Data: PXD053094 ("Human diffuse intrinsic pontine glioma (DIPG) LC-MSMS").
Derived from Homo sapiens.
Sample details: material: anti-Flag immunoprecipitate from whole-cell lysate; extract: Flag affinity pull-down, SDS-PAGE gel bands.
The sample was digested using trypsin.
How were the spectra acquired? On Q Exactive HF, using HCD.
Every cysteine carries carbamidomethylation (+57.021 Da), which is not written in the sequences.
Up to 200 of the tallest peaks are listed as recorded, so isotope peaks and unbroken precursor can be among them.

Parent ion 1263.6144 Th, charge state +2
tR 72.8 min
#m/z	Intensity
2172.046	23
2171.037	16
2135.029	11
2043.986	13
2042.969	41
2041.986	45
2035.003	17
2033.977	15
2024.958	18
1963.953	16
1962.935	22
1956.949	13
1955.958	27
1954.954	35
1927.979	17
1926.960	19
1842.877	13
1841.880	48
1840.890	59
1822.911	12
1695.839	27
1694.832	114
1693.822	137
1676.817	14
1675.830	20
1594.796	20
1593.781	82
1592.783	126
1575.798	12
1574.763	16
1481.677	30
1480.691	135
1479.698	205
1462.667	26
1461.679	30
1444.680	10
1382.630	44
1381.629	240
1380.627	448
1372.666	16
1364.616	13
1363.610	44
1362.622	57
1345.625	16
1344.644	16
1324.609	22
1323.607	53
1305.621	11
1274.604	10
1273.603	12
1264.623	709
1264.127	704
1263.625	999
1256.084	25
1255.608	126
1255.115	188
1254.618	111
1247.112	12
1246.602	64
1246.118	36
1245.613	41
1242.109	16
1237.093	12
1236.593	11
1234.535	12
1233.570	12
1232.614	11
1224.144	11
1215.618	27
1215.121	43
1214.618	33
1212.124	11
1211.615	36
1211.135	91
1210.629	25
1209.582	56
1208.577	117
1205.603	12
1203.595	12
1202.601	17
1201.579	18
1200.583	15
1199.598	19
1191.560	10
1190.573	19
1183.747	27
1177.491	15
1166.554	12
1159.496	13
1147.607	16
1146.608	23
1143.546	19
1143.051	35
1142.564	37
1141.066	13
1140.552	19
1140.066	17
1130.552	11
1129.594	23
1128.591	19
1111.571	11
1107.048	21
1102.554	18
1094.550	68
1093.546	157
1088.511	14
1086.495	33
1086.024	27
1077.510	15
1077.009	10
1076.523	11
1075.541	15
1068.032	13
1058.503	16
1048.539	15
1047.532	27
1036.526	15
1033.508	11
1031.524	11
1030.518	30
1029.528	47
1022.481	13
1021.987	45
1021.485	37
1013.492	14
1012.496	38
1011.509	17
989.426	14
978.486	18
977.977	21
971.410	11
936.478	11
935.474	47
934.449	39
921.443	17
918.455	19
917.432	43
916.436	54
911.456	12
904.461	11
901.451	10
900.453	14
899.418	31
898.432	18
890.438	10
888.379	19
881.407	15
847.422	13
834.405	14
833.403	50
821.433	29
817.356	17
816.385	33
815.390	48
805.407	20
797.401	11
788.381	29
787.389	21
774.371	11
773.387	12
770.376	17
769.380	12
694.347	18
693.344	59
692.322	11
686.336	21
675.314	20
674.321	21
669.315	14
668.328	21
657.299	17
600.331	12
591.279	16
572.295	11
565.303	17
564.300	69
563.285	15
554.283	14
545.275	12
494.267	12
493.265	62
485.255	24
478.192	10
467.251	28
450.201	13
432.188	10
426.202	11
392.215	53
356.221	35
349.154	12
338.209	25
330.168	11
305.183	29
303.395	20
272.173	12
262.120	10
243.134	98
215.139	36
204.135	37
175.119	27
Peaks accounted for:
* 204.135 = y2
* 215.139 = a2
* 243.134 = b2
* 262.120 = int. NF
* 305.183 = y3
* 330.168 = int. LES
* 338.209 = b3-H2O
* 349.154 = int. SNF
* 356.221 = b3
* 392.215 = y4
* 450.201 = int. SNFT
* 467.251 = b4-H2O
* 478.192 = int. ESNF
* 485.255 = b4
* 493.265 = y5
* 494.267 = y5 13C
* 554.283 = b5-H2O
* 564.300 = y6
* 565.303 = y6 13C
* 572.295 = b5
* 668.328 = b6-H2O
* 669.315 = b6-NH3
* 686.336 = b6
* 693.344 = y7
* 694.347 = y7 13C
* 788.381 = y16-NH3^2
* 805.407 = a7
* 815.390 = b7-H2O
* 821.433 = y8
* 833.403 = b7
* 834.405 = b7 13C
* 847.422 = y17^2
* 916.436 = b8-H2O
* 917.432 = b8-H2O 13C
* 918.455 = y9-NH3
* 934.449 = b8
* 935.474 = y9
* 936.478 = y9 13C
* 977.977 = y19^2
* 978.486 = y19^2 13C
* 1012.496 = y20-H2O^2
* 1021.485 = y20^2
* 1021.987 = y20^2 13C
* 1022.481 = y20^2 13C2
* 1029.528 = b9-H2O
* 1030.518 = b9-NH3
* 1031.524 = b9-NH3 13C
* 1036.526 = y10
* 1047.532 = b9
* 1048.539 = b9 13C
* 1068.032 = b20^2
* 1075.541 = y11-H2O
* 1076.523 = y11-NH3
* 1077.009 = y21-H2O^2
* 1077.510 = y21-H2O^2 13C
* 1086.024 = y21^2
* 1093.546 = y11
* 1094.550 = y11 13C
* 1128.591 = b10-H2O
* 1129.594 = b10-NH3
* 1142.564 = y22^2
* 1146.608 = b10
* 1147.607 = b10 13C
* 1190.573 = b23^2
* 1191.560 = y12-NH3
* 1208.577 = y12
* 1209.582 = y12 13C
* 1254.618 = precursor-H2O^2
* 1255.115 = precursor-NH3^2
* 1255.608 = precursor-NH3^2 13C
* 1263.625 = precursor^2
* 1264.127 = precursor^2 13C
* 1264.623 = precursor^2 13C2
* 1323.607 = y13
* 1324.609 = y13 13C
* 1362.622 = y14-H2O
* 1380.627 = y14
* 1381.629 = y14 13C
* 1382.630 = y14 13C2
* 1461.679 = y15-H2O
* 1479.698 = y15
* 1480.691 = y15 13C
* 1574.763 = y16-H2O
* 1592.783 = y16
* 1593.781 = y16 13C
* 1594.796 = y16 13C2
* 1675.830 = y17-H2O
* 1693.822 = y17
* 1694.832 = y17 13C
* 1695.839 = y17 13C2
* 1822.911 = y18-H2O
* 1840.890 = y18
* 1841.880 = y18 13C
* 1842.877 = y18 13C2
* 1954.954 = y19
* 1955.958 = y19 13C
* 1956.949 = y19 13C2
* 1962.935 = b18
* 1963.953 = b18 13C
* 2024.958 = y20-NH3
* 2033.977 = b19
* 2041.986 = y20
* 2135.029 = b20
* 2171.037 = y21
* 2172.046 = y21 13C
Putative IDs:
* ELLESNFTLVGDDGTNKEATSTGK (prob. 99%)
Modifications: none
Elemental formula: C106H172N28O43
Monoisotopic mass: 2525.2133 Da
Explained intensity: 80%
Cleavages seen: 22 of 23
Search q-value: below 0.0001
Organism: Homo sapiens